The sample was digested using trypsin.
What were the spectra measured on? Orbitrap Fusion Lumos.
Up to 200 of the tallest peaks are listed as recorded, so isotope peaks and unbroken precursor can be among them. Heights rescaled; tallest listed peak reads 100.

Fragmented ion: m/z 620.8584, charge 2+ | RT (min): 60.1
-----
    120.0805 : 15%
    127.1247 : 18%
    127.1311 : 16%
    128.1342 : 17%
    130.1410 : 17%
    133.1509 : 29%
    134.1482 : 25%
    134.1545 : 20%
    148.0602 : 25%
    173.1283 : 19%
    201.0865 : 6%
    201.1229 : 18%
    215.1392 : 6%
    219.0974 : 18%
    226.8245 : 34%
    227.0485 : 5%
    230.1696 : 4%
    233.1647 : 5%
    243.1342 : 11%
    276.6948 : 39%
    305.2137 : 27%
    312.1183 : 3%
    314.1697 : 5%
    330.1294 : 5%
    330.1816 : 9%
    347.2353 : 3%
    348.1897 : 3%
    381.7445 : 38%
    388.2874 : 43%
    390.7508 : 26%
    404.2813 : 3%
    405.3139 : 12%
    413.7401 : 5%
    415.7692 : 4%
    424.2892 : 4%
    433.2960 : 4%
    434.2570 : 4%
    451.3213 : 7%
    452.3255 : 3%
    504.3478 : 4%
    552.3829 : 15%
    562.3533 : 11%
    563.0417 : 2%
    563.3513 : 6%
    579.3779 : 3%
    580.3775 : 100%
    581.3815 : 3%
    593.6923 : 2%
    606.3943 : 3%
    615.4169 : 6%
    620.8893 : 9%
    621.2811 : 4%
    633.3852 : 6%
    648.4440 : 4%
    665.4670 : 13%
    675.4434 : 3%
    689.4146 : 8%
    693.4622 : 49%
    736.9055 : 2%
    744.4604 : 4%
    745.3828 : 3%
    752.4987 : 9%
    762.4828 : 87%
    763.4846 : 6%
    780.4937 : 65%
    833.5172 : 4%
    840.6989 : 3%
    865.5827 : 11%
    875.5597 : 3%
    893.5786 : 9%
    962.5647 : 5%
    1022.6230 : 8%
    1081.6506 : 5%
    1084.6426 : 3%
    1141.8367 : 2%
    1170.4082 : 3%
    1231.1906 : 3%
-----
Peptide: K[+304.2071]FISIEAE (85%)
Chemical formula: C51[13C]7H94N10[15N]2O17
Calculated mass: 1239.7035 Da
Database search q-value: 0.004
Assigned peaks:
580.3775 → b2
762.4828 → b4-H2O
780.4937 → b4
693.4622 → b3
381.7445 → b4-H2O²⁺
133.1509 → tag reporter
305.2137 → intact tag
390.7508 → b4²⁺
134.1482 → tag reporter
148.0602 → y1
134.1545 → tag reporter
173.1283 → IS-CO internal
127.1247 → tag reporter
219.0974 → y2
201.1229 → IS internal
128.1342 → tag reporter
130.1410 → tag reporter
127.1311 → tag reporter
552.3829 → a2
120.0805 → immonium F
665.4670 → a3
405.3139 → a1
865.5827 → a5
243.1342 → IE internal
893.5786 → b5
752.4987 → a4
330.1816 → FIS-H2O internal
1022.6230 → b6
201.0865 → y2-H2O
763.4846 → b4-H2O iso1
215.1392 → IE-CO internal
330.1294 → y3-H2O
314.1697 → IEA internal
581.3815 → b2 iso1
348.1897 → FIS internal
875.5597 → b5-H2O